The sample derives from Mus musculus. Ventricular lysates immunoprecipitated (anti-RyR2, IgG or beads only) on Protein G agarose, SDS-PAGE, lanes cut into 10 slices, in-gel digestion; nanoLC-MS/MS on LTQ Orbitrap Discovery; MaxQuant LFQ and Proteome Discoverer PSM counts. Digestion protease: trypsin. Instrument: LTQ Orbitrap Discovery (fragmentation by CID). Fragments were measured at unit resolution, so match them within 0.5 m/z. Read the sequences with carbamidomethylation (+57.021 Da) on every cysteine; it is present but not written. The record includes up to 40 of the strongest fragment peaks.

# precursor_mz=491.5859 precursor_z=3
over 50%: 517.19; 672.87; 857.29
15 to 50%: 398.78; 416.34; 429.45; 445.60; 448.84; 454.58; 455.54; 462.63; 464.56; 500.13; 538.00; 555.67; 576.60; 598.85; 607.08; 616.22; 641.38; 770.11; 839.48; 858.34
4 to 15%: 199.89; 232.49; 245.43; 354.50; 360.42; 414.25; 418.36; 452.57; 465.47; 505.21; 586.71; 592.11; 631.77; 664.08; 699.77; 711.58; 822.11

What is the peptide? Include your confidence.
{"KAAM[Oxidation]VVSEEDHLK": "near certain"}

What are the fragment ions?
429.45 -> y7 2+; 500.13 -> b5-NH3; 517.19 -> b5; 607.08 -> b11 2+; 616.22 -> b6; 641.38 -> y5; 672.87 -> y12 2+; 857.29 -> y7; 858.34 -> y7 isotope

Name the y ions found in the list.
y5, y7 and y12.